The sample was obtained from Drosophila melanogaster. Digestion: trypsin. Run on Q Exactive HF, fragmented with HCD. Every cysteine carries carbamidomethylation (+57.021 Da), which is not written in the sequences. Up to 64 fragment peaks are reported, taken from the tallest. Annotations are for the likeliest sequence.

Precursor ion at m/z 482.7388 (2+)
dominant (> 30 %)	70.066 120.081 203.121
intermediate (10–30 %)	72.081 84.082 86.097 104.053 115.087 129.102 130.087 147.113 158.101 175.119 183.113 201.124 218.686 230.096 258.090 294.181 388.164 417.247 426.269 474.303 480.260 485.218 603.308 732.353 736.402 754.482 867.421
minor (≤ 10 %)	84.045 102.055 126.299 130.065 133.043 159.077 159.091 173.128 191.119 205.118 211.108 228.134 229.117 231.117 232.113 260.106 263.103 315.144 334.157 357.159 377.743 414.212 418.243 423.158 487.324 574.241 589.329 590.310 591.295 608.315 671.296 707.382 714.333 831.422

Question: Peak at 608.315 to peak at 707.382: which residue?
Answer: The interval measures 99.067 and matches valine (V), residue mass 99.068.

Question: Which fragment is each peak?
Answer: 147.113 y1 +K, 294.181 y2 +F, 480.260 y3 +W, 608.315 y4 +Q, 707.382 y5 +V, 867.421 y6 +C, 258.090 b2 +PC, 357.159 b3 +V, 485.218 b4 +Q, 671.296 b5 +W, 129.102 y1-H2O, 130.087 y1-NH3, 590.310 y4-H2O, 591.295 y4-NH3, 230.096 a2, 228.134 int. VQ, 232.113 int. CV-CO, 260.106 int. CV, 315.144 int. QW, 334.157 int. WF, 388.164 int. CVQ, 414.212 int. VQW, 574.241 int. CVQW, 70.066 imm. P, 72.081 imm. V, 84.045 imm. Q-NH3, 84.082 imm. K-NH3, 120.081 imm. F, 133.043 imm. C(cam), 159.091 imm. W

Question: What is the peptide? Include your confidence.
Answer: PCVQWFK (prob. 99%)

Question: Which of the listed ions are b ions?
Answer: b2, b3, b4 and b5.

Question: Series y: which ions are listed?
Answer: y1, y2, y3, y4, y5 and y6.

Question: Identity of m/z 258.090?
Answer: mz=258.090; ion=b2; description=the first 2 residues (PC), charge 1+